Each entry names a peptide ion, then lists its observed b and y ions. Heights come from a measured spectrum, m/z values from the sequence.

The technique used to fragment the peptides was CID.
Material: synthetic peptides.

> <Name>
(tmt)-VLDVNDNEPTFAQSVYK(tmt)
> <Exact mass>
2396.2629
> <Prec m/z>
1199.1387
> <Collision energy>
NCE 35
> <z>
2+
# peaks
1955.955[5] y15
1858.938[5] b15
1840.928[26] y14
1759.870[5] b14
1741.859[16] y13
1672.838[9] b13
1627.817[9] y12
1544.779[12] b12
1512.790[67] y11
1473.742[9] b11
1398.747[12] y10
1326.674[5] b10
1269.704[100] y9
1225.626[2] b9
1172.651[7] y8
1128.573[86] b8
1071.604[12] y7
1035.023[3] y16^2+
999.531[24] b7
924.535[31] y6
885.488[93] b6
871.433[2] y13^2+
853.498[22] y5
770.461[10] b5
725.440[28] y4
656.418[16] b4
638.407[7] y3
557.350[66] b3
539.339[29] y2
442.323[9] b2
376.276[14] y1
END

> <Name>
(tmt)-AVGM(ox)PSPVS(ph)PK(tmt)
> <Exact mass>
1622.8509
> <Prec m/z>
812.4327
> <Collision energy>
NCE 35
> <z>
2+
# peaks
1323.658[2] y10
1248.590[4] b10
1224.590[2] y9
1167.568[2] y8
1151.537[3] b9
1020.533[10] y7
984.539[6] b8
923.480[7] y6
836.448[6] y5
788.417[11] b6
739.395[5] y4
701.385[2] b5
662.333[1] y10^2+
640.327[6] y3
604.333[20] b4
473.328[100] y2
457.297[4] b3
400.276[7] b2
376.276[12] y1
301.207[4] b1
END

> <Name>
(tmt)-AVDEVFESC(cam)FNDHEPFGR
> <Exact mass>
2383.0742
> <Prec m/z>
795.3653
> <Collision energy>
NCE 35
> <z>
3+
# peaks
1642.726[8] b12
1641.675[1] y13
1527.699[2] b11
1494.607[1] y12
1413.656[2] b10
1365.564[6] y11
1278.532[4] y10
1266.587[4] b9
1118.501[11] y9
1106.557[13] b8
1105.489[4] b17^2+
1076.978[9] b16^2+
1042.444[2] y17^2+
1019.525[25] b7
1003.444[6] b15^2+
992.910[3] y16^2+
971.433[13] y8
954.917[100] b14^2+
935.397[10] y15^2+
890.482[49] b6
870.875[5] y14^2+
857.390[8] y7
821.341[5] y13^2+
747.807[4] y12^2+
743.414[55] b5
742.363[16] y6
683.286[20] y11^2+
644.345[19] b4
639.770[6] y10^2+
605.304[18] y5
559.754[6] y9^2+
515.303[17] b3
486.220[3] y8^2+
476.262[76] y4
429.199[1] y7^2+
400.276[3] b2
379.209[2] y3
371.685[8] y6^2+
301.207[2] b1
232.140[2] y2
END

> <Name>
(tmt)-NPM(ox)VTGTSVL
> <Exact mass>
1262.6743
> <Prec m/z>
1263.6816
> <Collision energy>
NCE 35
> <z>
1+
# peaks
1132.587[100] b9
1033.519[43] b8
946.487[35] b7
920.476[43] y9
845.439[12] b6
788.417[22] b5
687.370[25] b4
676.388[1] y7
588.301[10] b3
577.319[1] y6
441.266[3] b2
END

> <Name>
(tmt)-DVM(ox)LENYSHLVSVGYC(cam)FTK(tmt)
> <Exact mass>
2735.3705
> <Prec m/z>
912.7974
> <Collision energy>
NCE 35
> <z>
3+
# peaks
1546.777[2] b11
1447.709[3] b10
1402.760[8] y10
1334.625[5] b9
1289.676[38] y9
1197.566[16] b8
1196.598[3] y18^2+
1190.608[59] y8
1181.058[10] b18^2+
1147.063[3] y17^2+
1130.534[10] b17^2+
1110.534[11] b7
1103.576[21] y7
1073.546[3] y16^2+
1057.000[8] b16^2+
1017.004[5] y15^2+
1004.507[95] y6
976.985[8] b15^2+
952.482[5] y14^2+
947.471[33] b6
895.453[27] b14^2+
866.943[11] b13^2+
833.428[14] b5
817.408[30] b12^2+
813.929[5] y12^2+
784.422[33] y4
773.892[100] b11^2+
770.413[10] y11^2+
724.358[83] b10^2+
704.385[6] b4
701.884[5] y10^2+
667.816[56] b9^2+
645.342[6] y9^2+
624.392[16] y3
595.807[3] y8^2+
591.301[6] b3
502.757[2] y6^2+
477.323[8] y2
474.247[5] y5^2+
444.266[3] b2
376.276[22] y1
345.197[3] b1
END

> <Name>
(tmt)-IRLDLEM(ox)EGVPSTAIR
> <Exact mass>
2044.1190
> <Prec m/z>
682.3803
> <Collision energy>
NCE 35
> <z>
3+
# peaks
936.011[6] b15^2+
929.505[6] y9
879.469[12] b14^2+
800.462[25] y8
701.384[44] b10^2+
651.850[19] b9^2+
644.373[100] y6
623.339[12] b8^2+
485.300[31] b6^2+
364.237[62] b4^2+
322.690[6] y6^2+
END

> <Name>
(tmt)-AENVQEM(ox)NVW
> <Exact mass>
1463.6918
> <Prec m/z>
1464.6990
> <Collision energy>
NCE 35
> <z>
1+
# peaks
1260.609[100] b9
1161.541[32] b8
1047.498[10] b7
900.462[31] b6
771.420[19] b5
643.361[13] b4
544.293[7] b3
430.250[2] b2
END

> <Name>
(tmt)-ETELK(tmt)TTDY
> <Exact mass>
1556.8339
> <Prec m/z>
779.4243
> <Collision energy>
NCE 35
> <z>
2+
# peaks
1199.636[4] y8
1098.588[2] y7
969.545[4] y6
856.461[3] y5
702.387[3] b4
688.887[100] b8^2+
631.374[6] b7^2+
589.303[5] b3
580.850[5] b6^2+
530.326[6] b5^2+
460.260[1] b2
359.213[3] b1
END